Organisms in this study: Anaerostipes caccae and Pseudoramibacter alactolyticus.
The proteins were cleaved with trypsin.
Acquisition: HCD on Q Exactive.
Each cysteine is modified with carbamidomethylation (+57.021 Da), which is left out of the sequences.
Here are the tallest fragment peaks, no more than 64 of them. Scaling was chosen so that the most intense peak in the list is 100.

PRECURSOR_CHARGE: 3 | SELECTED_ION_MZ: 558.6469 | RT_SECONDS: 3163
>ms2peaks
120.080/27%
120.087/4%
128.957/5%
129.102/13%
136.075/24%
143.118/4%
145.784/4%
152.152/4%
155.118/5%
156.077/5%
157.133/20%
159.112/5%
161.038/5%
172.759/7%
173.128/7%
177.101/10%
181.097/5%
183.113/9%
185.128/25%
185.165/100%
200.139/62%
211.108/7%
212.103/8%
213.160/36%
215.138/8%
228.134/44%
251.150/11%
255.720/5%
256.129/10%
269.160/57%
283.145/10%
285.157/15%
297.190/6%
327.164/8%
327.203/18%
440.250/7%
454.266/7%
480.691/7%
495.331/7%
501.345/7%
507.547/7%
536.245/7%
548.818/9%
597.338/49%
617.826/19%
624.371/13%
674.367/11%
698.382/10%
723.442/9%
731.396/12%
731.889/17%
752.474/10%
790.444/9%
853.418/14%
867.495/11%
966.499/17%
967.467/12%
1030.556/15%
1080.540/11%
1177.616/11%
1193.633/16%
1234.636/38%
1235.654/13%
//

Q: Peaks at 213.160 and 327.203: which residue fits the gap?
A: Peak-to-peak difference 114.043; matches asparagine (N), residue mass 114.043.

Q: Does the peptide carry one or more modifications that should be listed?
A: No, none to report.

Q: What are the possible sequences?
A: VLNIGFYDKEIIHL, 0.99

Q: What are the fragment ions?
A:
120.080	immonium F
136.075	immonium Y
185.165	a2
200.139	int(LN-CO)
213.160	b2
228.134	int(LN)
251.150	y2-H2O
269.160	y2
285.157	int(NIG)
327.203	b3
495.331	y4
617.826	y10²⁺
624.371	y5
674.367	y11²⁺
731.396	y12²⁺
752.474	y6
867.495	y7
1030.556	y8
1177.616	y9
1234.636	y10

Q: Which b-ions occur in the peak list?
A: b2 and b3.